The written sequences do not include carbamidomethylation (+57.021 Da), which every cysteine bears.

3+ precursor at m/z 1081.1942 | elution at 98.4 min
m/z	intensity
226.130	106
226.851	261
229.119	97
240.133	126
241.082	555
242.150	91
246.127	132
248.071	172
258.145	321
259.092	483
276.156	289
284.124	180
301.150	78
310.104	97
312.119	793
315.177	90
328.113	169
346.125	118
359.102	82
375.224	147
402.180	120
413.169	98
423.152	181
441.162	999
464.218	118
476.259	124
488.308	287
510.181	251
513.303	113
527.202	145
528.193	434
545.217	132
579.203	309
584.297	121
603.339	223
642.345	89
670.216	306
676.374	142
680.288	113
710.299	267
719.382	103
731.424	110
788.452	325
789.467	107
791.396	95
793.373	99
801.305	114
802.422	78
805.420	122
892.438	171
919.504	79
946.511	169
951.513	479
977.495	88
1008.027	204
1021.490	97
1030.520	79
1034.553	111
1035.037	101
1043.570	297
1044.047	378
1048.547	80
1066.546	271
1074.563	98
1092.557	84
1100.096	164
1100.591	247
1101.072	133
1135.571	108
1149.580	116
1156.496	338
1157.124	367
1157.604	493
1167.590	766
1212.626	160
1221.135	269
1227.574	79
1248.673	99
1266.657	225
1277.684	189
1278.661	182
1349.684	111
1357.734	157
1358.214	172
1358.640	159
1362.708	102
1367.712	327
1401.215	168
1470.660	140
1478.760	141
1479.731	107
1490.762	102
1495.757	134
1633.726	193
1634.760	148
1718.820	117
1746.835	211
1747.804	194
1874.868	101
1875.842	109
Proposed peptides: {"[Gln->pyro-Glu]-QAEESCLQNLASRYLQTVTDYGKDLVEK": "98%"}
PTMs: cyclisation to pyroglutamate on the N-terminus
Chemical formula: C139H221N37O50S
Calculated monoisotopic mass: 3240.5609 Da
Explained intensity: 67%
Bonds covered: 23 of 27
Protein: Apolipoprotein A-II (APOA2, P83704)
Location: 1-28
Precursor neutral mass: 3240.561 Da
Residues whose order the peaks leave open: Q1-E3, S12-R13, E27-K28
Interpreted peaks: 229.119 internal-DL, 241.082 internal-EE-H2O, 242.150 internal-LQ, 248.071 internal-SC, 258.145 y_2-H2O, 259.092 internal-EE, 276.156 y_2, 284.124 a_3, 301.150 internal-GKD, 312.119 b_3, 315.177 internal-ASR, 328.113 internal-EES-H2O, 346.125 internal-EES, 375.224 y_3, 402.180 internal-CLQ, 413.169 a_4, 423.152 b_4-H2O, 441.162 b_4, 464.218 internal-DYGK, 476.259 y_8 2+, 488.308 y_4, 510.181 b_5-H2O, 528.193 b_5, 584.297 y_10 2+, 603.339 y_5, 670.216 b_6-H2O, 731.424 y_6, 788.452 y_7, 801.305 b_7, 951.513 y_8, 977.495 y_25 3+, 1008.027 y_17 2+, 1034.553 y_18-H2O 2+, 1035.037 y_18-NH3 2+, 1066.546 y_9, 1100.096 y_19 2+, 1100.591 y_19 2+ 13C, 1149.580 y_10-H2O, 1156.496 b_10, 1157.124 y_20 2+, 1167.590 y_10, 1212.626 y_21-NH3 2+, 1221.135 y_21 2+, 1227.574 b_21 2+, 1266.657 y_11, 1277.684 y_22 2+, 1349.684 y_12-H2O, 1367.712 y_12, 1401.215 y_24 2+, 1470.660 b_13, 1478.760 y_13-NH3, 1495.757 y_13, 1633.726 b_14, 1718.820 a_15, 1746.835 b_15, 1874.868 b_16

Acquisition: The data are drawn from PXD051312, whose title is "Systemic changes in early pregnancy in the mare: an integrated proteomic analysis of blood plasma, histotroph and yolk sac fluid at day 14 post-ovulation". Organism(s): Equus caballus. The sample was digested using trypsin. The experiment used HCD for fragmentation.